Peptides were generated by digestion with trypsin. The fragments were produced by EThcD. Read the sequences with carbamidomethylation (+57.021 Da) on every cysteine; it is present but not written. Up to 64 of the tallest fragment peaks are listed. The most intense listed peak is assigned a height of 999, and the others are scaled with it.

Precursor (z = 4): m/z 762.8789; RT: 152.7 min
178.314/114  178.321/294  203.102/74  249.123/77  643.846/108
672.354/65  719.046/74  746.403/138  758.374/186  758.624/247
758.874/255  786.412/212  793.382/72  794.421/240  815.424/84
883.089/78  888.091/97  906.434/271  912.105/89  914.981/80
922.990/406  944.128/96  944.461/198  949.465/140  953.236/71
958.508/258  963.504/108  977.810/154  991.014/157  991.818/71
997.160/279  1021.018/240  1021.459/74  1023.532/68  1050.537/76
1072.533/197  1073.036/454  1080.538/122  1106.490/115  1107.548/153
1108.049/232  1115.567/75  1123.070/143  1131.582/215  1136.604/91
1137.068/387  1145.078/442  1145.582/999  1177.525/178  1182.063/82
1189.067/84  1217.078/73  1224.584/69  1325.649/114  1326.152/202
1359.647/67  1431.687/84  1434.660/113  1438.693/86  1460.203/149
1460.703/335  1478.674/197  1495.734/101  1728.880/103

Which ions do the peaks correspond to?
* 794.421 = y14^2+
* 922.990 = y16^2+
* 958.508 = y17^2+
* 1080.538 = y19^2+
* 1189.067 = y21^2+
* 1224.584 = y22^2+
* 888.091 = y24^3+
* 949.465 = y26^3+
* 643.846 = z11^2+
* 786.412 = z14^2+
* 914.981 = z16^2+
* 1072.533 = z19^2+
* 944.128 = z26^3+
* 977.810 = z27^3+
* 203.102 = b2
* 672.354 = b7
* 746.403 = c8
* 906.434 = c9
* 1021.459 = c10
* 1478.674 = c14
* 1325.649 = c24^2+
* 1431.687 = c26^2+
* 1460.203 = c27^2+
* 758.374 = p-H2O^4+
* 758.624 = p-NH3^4+
* 758.874 = p-NH3^4+ 13C
* 944.461 = z26^3+ 13C
* 1073.036 = z19^2+ 13C
* 1326.152 = c24^2+ 13C
* 1460.703 = c27^2+ 13C

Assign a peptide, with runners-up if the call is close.
TTLADVAGCDEAKEEVGELVEFLRDPGK
Match confidence: firm, 99%
Could also be: n/a